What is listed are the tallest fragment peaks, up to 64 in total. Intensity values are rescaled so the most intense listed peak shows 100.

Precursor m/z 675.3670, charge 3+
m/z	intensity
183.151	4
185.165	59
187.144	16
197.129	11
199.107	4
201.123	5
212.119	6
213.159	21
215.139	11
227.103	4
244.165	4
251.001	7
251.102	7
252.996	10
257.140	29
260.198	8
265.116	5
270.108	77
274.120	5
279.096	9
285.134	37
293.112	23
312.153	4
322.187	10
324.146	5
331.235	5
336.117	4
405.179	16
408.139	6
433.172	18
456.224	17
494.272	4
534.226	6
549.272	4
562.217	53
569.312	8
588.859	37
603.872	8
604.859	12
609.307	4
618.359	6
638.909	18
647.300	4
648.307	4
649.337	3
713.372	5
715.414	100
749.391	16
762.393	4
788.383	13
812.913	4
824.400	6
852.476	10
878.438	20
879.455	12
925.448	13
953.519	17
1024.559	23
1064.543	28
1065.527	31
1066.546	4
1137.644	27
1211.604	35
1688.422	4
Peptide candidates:
#1 VLPGDYEILATHPTWALK | 0.99
Mods: none; Cleavages seen: 9 of 17; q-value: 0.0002; Measured neutral mass: 2023.079 Da
Peak identities: y2 at 260.198, y3 at 331.235, y5 at 618.359, y6 at 715.414, y7 at 852.476, y8 at 953.519, y9 at 1024.559, y10 at 1137.644, b2 at 213.159, a2 at 185.165, int(PGD) at 270.108, int(GDY) at 336.117, int(DYE) at 408.139, int(PGDY) at 433.172, int(PTWA) at 456.224, int(PGDYE) at 562.217, int(PTWAL) at 569.312

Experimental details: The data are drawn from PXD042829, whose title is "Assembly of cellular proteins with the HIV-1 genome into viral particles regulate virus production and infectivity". The sample is from Homo sapiens. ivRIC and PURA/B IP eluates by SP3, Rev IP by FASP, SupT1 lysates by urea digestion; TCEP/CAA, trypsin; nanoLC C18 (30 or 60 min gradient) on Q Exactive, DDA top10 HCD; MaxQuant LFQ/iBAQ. Sample details: strain: SupT1; material: Flag immunoprecipitate from cell lysate. Protease: trypsin. Analysis was carried out on Q Exactive. Fragment peaks have been charge-reduced to 1+ wherever their charge could be determined.